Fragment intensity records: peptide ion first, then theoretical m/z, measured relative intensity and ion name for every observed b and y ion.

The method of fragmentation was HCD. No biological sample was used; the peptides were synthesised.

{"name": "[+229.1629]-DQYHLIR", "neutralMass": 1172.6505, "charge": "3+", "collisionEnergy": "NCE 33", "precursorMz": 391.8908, "mz_array": [175.119, 269.677, 288.203, 345.197, 351.208, 387.193, 401.287, 415.238, 443.735, 473.256, 538.346, 636.319, 701.409, 773.378], "intensity_array": [44, 47, 39, 44, 4, 20, 100, 1, 4, 75, 33, 33, 4, 2], "annotation": ["y1", "y4^2+", "y2", "b1", "y5^2+", "b4^2+", "y3", "y6^2+", "b5^2+", "b2", "y4", "b3", "y5", "b4"]}

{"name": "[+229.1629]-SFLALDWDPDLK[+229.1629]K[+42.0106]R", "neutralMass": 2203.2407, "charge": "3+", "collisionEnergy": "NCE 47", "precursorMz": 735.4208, "mz_array": [175.119, 317.202, 345.224, 351.745, 408.287, 464.271, 465.800, 514.327, 577.355, 648.392, 702.482, 761.476, 815.566, 876.503, 930.593, 1027.646, 1177.609], "intensity_array": [53, 82, 11, 2, 57, 100, 4, 68, 84, 62, 4, 9, 18, 27, 3, 23, 3], "annotation": ["y1", "b1", "y2", "y3^2+", "y4^2+", "b2", "y5^2+", "y6^2+", "b3", "b4", "y3", "b5", "y4", "b6", "y5", "y6", "b8"]}

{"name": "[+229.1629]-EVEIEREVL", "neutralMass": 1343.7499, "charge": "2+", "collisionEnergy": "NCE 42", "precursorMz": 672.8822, "mz_array": [132.102, 231.170, 359.213, 360.213, 458.281, 493.279, 493.779, 516.314, 557.801, 587.324, 645.357, 700.408, 758.441, 829.450, 887.483, 986.552], "intensity_array": [12, 15, 53, 8, 34, 23, 10, 28, 13, 100, 12, 44, 22, 30, 7, 19], "annotation": ["y1", "y2", "b1", "y3", "b2", "b6^2+", "y8^2+", "y4", "b7^2+", "b3", "y5", "b4", "y6", "b5", "y7", "y8"]}